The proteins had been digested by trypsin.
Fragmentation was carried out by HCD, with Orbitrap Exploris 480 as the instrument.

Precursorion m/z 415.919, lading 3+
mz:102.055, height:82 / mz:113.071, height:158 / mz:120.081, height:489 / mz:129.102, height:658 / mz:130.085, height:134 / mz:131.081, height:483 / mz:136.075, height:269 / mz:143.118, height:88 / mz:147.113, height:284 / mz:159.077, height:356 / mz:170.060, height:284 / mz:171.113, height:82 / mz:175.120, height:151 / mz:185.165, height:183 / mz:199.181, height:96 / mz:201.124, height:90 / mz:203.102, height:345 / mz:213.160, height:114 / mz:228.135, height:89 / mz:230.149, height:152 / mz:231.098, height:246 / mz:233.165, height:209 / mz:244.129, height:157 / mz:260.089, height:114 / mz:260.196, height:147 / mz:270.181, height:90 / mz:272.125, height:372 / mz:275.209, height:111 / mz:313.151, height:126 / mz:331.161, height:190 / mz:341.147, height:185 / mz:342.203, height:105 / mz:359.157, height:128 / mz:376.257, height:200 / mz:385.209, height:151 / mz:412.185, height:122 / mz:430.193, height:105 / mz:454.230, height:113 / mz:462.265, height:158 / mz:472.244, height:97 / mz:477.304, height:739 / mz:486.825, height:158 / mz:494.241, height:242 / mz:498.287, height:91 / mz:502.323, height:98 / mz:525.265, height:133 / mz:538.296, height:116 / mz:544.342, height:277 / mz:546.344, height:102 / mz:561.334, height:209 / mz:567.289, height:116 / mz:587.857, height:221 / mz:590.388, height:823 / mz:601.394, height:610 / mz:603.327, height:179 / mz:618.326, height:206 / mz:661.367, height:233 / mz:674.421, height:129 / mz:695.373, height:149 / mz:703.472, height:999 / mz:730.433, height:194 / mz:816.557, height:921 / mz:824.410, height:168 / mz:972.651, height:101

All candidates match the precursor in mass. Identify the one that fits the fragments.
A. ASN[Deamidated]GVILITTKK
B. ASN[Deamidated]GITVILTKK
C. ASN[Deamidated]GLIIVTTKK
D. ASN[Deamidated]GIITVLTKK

It's A: ASN[Deamidated]GVILITTKK.

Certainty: almost certain, 99%
What each peak is: {"y1": 147.113, "y2": 275.209, "y3": 376.257, "y4": 477.304, "y5": 590.388, "y6": 703.472, "y7": 816.557, "y9": 972.651, "y9^2": 486.825, "y10^2": 544.342, "y11^2": 587.857, "b2": 159.077, "b5": 430.193, "y1-18": 129.102, "y1-17": 130.085, "y4-18^2": 230.149, "b5-18": 412.185, "b6-18": 525.265, "a2": 131.081, "int. VI-28": 185.165, "int. TT": 203.102, "int. VI": 213.160, "int. SN[Deamidated]G": 260.089, "int. GVI": 270.181, "int. N[Deamidated]GV": 272.125, "int. SN[Deamidated]GV": 359.157, "int. N[Deamidated]GVI": 385.209}